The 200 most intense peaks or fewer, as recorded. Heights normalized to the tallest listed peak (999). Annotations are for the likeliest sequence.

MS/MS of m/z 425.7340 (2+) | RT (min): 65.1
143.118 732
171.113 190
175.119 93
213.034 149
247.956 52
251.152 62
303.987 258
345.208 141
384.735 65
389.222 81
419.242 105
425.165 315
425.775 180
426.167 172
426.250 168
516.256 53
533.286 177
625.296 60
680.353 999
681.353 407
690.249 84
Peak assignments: 680.353: y5, 143.118: a2, 681.353: y5 13C, 171.113: b2, 533.286: y4, 419.242: y3, 175.119: y1, 516.256: y4-NH3
Peptide candidates:
- AVFNLMR: highly likely
PTMs: none
Intensity explained: 61%
Bonds covered: 4 of 6
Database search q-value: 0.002
Source protein: Phosphodiesterase (pde6a, Q800E7)
Residues: 78-84
Organism: Danio rerio
Measured neutral mass: 849.453 Da
Order not fixed by the main ion series: A1-V2, L5-M6

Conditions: Species sampled: Danio rerio. Sample details: material: photoreceptor outer segments (retina); genotype: bbs1 knockout; time: adult, 5 months; extract: sucrose gradient enriched outer segments. Cleavage enzyme: trypsin. Instrument: Q Exactive HF (fragmentation by HCD).